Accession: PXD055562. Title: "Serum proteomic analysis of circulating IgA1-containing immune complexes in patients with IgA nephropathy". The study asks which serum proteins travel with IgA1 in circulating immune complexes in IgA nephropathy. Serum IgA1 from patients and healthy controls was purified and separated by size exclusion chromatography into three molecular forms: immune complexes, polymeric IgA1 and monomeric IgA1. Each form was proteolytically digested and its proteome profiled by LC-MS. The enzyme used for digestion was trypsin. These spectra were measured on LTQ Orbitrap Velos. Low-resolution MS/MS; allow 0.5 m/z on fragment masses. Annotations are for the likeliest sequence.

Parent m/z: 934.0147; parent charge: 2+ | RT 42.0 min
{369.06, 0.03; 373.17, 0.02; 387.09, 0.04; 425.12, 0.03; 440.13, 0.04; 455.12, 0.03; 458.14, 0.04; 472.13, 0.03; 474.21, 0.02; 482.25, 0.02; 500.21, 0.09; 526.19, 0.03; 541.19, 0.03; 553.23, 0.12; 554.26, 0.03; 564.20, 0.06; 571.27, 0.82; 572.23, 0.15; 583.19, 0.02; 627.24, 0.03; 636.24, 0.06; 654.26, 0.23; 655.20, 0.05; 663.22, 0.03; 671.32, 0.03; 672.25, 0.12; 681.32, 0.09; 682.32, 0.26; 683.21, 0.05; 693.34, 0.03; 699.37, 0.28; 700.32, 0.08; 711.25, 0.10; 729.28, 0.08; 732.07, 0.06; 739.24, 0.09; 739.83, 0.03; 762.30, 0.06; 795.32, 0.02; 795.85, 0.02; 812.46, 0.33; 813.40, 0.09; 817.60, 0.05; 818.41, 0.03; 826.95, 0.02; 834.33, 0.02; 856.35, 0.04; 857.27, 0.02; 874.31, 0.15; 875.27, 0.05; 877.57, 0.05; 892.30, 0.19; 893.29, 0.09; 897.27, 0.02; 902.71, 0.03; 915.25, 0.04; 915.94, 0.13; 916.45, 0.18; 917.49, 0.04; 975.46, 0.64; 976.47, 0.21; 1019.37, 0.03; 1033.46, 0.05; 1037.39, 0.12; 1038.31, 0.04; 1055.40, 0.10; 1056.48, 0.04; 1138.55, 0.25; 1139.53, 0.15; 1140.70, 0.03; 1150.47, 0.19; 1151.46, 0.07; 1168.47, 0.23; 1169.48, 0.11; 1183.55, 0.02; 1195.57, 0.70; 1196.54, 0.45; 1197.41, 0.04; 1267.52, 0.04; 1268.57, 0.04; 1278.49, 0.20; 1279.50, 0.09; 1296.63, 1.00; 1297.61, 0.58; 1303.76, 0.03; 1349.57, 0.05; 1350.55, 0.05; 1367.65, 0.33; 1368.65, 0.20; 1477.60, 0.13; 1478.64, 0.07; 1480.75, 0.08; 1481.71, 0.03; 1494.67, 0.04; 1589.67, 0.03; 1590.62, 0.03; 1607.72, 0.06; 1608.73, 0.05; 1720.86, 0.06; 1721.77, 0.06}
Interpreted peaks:
373.17	y3 +LLK
474.21	y4 +T
571.27	y5 +P
699.37	y6 +Q
812.46	y7 +I
975.46	y8 +Y
1138.55	y9 +Y
1195.57	y10 +G
1296.63	y11 +T
1367.65	y12 +A
1480.75	y13 +L
826.95	y15(2+) +GD
387.09	b4
500.21	b5 +L
672.25	b7 +AT
729.28	b8 +G
892.30	b9 +Y
1055.40	b10 +Y
1168.47	b11 +I
1494.67	b14 +QPT
1607.72	b15 +L
1720.86	b16 +L
681.32	y6-H2O
682.32	y6-NH3
1349.57	y12-H2O
1350.55	y12-NH3
369.06	b4-H2O
482.25	b5-H2O
654.26	b7-H2O
711.25	b8-H2O
874.31	b9-H2O
1037.39	b10-H2O
1150.47	b11-H2O
1278.49	b12-H2O
1477.60	b14-NH3
1589.67	b15-H2O
1590.62	b15-NH3
472.13	a5
1268.57	a12
553.23	b6-H2O or y5-H2O
572.23	y5 isotope
683.21	y6-NH3 isotope
700.32	y6 isotope
813.40	y7 isotope
875.27	b9-H2O isotope
893.29	b9 isotope
976.47	y8 isotope
1038.31	b10-H2O isotope
1056.48	b10 isotope
1139.53	y9 isotope
1151.46	b11-H2O isotope
1169.48	b11 isotope
1196.54	y10 isotope
1297.61	y11 isotope
1368.65	y12 isotope
1478.64	b14-NH3 isotope
1481.71	y13 isotope
1608.73	b15 isotope
1721.77	b16 isotope
Plausible peptides: {"LTGDLATGYYIQPTLLK": "90%", "LEGSLATGYYIQPTLLK": "5%"}
Modifications: none | Elemental formula: C87H139N19O26 | Calculated mass: 1866.0139 Da | Share of listed intensity explained: 85% | Backbone bonds with an ion: 14 of 16 | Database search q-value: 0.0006 | Order taken from the database: L1-T2, G3-D4